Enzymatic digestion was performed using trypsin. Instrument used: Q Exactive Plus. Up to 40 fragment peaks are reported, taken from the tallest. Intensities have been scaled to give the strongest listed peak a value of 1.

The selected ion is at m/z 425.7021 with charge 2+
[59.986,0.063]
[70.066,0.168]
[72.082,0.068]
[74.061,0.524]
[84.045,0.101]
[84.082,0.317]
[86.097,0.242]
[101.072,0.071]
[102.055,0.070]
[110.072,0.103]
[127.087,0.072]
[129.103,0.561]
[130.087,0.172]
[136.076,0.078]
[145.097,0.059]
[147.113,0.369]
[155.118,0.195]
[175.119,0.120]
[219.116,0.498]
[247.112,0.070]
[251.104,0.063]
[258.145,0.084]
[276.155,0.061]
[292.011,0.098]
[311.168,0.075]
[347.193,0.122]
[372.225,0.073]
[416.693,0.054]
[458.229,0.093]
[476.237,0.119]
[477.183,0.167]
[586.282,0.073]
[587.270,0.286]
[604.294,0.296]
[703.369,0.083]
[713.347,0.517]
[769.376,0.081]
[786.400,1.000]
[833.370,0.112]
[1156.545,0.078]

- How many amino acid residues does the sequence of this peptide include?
  7 residues.

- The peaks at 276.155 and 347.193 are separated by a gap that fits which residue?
  The step is 71.038; alanine (A) has residue mass 71.037 and matches it.

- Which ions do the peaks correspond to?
  147.113 -> y1 +K, 276.155 -> y2 +E, 347.193 -> y3 +A, 476.237 -> y4 +E, 604.294 -> y5 +Q, 703.369 -> y6 +V, 247.112 -> b2 +M[+15.9949]V, 129.103 -> y1-H2O, 130.087 -> y1-NH3, 258.145 -> y2-H2O, 458.229 -> y4-H2O, 586.282 -> y5-H2O, 587.270 -> y5-NH3, 219.116 -> a2, 416.693 -> p-H2O++, 72.082 -> Imm-V, 84.045 -> Imm-E-H2O, 84.082 -> Imm-K-NH3, 101.072 -> Imm-Q, 102.055 -> Imm-E

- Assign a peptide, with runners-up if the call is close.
  M[+15.9949]VQEAEK (confidence 0.99)

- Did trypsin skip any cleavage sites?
  Missed cleavages: none.